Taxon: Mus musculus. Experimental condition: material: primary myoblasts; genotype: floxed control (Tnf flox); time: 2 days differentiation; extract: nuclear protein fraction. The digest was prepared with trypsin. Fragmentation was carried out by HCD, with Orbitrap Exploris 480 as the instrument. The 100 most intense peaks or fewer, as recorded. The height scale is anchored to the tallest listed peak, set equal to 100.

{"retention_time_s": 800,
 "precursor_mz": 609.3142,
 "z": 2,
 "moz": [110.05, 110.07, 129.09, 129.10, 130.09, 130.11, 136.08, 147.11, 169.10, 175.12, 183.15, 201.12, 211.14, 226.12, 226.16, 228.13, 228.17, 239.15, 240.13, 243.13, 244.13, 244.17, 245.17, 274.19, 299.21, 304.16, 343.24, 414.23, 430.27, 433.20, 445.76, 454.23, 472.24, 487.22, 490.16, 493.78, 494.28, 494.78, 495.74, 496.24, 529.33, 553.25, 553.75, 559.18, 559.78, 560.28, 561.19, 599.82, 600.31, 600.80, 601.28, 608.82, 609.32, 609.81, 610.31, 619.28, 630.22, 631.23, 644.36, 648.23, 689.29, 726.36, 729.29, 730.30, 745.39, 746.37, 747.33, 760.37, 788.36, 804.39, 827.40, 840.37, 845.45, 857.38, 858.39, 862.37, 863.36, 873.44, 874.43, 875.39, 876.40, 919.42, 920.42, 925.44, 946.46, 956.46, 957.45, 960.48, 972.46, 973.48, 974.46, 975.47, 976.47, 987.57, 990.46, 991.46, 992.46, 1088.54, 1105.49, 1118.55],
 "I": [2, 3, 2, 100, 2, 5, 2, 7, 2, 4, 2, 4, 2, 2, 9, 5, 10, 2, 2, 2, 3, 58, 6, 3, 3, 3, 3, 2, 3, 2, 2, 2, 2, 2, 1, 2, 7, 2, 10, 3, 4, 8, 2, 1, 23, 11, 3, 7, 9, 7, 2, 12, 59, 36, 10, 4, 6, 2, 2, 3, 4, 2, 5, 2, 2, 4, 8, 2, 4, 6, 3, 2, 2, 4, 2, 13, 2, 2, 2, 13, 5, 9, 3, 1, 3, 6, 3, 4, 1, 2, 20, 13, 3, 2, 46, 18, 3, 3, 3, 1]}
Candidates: {"VKADC(+57.02)DVSVPK": "firm"}
Modified residues: carbamidomethylation on C5; Calculated mass: 1216.6122 Da; Protein's organism: Mus musculus; Observed mass: 1216.614 Da; Order taken from the database: none
Peak labels: y1-H2O at 129.10, y1-NH3 at 130.09, y1-H2O 13C at 130.11, y1 at 147.11, b2-NH3 at 211.14, y2-H2O at 226.16, b2 at 228.17, y2 at 244.17, y2 13C at 245.17, b3 at 299.21, y3 at 343.24, b4 at 414.23, y4 at 430.27, y9-NH3++ at 487.22, DC(+57.02)DV internal at 490.16, y9++ at 495.74, y9++ 13C at 496.24, y5 at 529.33, y10++ at 559.78, y10++ 13C at 560.28, precursor-H2O++ at 600.31, precursor-NH3++ at 600.80, y6 at 644.36, b6 at 689.29, a7 at 760.37, b7 at 788.36, y7 at 804.39, b8-H2O at 857.38, b8 at 875.39, b8 13C at 876.40, y8 at 919.42, y8 13C at 920.42, a9 at 946.46, b9-H2O at 956.46, b9-H2O 13C at 957.45, b9 at 974.46, b9 13C at 975.47, b9 13C2 at 976.47, y9 at 990.46, y9 13C at 991.46, y10 at 1118.55